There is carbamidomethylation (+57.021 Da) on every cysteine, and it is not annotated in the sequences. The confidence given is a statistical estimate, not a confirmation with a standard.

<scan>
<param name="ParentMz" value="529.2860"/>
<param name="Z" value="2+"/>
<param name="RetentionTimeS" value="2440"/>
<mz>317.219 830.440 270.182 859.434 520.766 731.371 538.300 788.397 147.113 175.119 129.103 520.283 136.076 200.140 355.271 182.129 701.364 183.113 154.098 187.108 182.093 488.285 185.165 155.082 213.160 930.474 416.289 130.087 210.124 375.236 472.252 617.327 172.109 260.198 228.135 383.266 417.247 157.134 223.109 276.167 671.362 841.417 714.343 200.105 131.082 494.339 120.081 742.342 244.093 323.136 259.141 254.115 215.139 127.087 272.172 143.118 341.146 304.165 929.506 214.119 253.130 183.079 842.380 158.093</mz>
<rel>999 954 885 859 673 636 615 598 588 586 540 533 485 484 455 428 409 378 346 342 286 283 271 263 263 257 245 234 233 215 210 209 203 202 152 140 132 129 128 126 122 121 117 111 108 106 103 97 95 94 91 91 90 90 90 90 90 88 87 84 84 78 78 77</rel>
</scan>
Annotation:
  175.12 y1
  304.17 y2
  417.25 y3
  488.29 y4
  617.33 y5
  731.37 y6
  830.44 y7
  929.51 y8
  228.14 b2
  158.09 y1-NH3
  714.34 y6-NH3
  210.12 b2-H2O
  200.14 a2
  520.28 precursor-H2O++
Plausible peptides:
* QVVNEAIER - 99%
Modified residues: none
Chemical formula: C44H76N14O16
Calculated mass: 1056.5564 Da
Order not shown by the fragments: none
Likely also present: QAASYYVTR, charge 2, m/z 529.77; its peaks: b2 200.11, y2 276.17, y3 375.24, y4 538.30, y5 701.36, y6 788.40, y7 859.43, y8 930.47

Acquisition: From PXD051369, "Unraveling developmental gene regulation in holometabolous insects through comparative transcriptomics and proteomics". Organism(s): Bombyx mori. Recorded for this sample: material: whole animal; time: pupa, day 3 post-pupation; stage: pupa. Cleaved with trypsin. Which instrument and fragmentation? Orbitrap Exploris 480 and HCD.